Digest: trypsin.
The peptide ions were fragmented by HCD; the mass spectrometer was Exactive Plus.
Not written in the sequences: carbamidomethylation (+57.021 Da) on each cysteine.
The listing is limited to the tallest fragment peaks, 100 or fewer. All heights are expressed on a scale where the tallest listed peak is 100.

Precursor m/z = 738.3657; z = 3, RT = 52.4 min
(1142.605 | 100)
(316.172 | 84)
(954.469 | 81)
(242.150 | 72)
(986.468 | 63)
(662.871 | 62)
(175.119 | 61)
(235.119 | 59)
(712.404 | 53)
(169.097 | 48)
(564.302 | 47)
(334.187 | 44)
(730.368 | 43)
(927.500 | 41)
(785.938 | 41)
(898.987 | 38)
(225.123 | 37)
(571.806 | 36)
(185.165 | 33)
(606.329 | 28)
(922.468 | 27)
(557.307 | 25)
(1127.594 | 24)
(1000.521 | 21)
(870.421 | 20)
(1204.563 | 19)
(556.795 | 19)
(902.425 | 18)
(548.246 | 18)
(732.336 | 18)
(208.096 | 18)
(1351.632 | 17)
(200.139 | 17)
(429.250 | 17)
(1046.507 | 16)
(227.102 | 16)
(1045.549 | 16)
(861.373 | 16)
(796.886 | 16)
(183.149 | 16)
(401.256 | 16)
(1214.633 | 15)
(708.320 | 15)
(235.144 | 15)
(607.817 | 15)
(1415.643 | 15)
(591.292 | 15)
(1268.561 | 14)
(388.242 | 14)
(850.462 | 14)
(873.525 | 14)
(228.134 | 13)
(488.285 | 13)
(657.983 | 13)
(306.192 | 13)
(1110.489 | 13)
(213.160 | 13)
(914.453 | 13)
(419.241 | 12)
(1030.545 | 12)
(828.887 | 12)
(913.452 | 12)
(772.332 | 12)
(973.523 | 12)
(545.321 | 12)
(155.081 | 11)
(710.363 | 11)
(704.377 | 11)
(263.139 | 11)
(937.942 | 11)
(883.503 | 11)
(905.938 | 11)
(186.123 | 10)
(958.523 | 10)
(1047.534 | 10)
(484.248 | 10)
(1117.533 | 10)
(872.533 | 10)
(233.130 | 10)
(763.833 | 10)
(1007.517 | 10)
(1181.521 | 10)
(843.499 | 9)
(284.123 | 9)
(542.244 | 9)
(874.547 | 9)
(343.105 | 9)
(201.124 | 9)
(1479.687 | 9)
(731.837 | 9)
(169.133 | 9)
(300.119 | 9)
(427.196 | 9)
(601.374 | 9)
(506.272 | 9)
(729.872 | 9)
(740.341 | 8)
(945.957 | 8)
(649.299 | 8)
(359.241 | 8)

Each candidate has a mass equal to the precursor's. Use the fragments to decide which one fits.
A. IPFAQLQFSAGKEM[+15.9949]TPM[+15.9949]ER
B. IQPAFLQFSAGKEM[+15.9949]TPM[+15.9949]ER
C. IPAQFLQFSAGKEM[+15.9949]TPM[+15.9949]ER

B, that is, IQPAFLQFSAGKEM[+15.9949]TPM[+15.9949]ER. b and y ions matched: 12 for A, 14 for B and 12 for C.

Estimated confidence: 0.99
Identified fragments: 175.119 y1+ +R; 548.246 y4+ +PM[+15.9949]E; 649.299 y5+ +T; 1110.489 y9+; 1181.521 y10+ +A; 1268.561 y11+ +S; 1415.643 y12+ +F; 708.320 y12++; 828.887 y14++ +LQ; 902.425 y15++ +F; 937.942 y16++ +A; 986.468 y17++ +P; 657.983 y17+++; 242.150 b2+ +IQ; 557.307 b5+ +PAF; 484.248 y4-CH4SO+; 732.336 y6-CH4SO+; 861.373 y7-CH4SO+; 1117.533 y10-CH4SO+; 1204.563 y11-CH4SO+; 1351.632 y12-CH4SO+; 1479.687 y13-CH4SO+; 763.833 y13-NH3++; 796.886 y14-CH4SO++; 870.421 y15-CH4SO++; 905.938 y16-CH4SO++; 954.469 y17-CH4SO++; 225.123 b2-NH3+; 927.500 b8-H2O+; 1142.605 b11-H2O+; 429.250 internal PAFL; 704.377 internal PAFLQF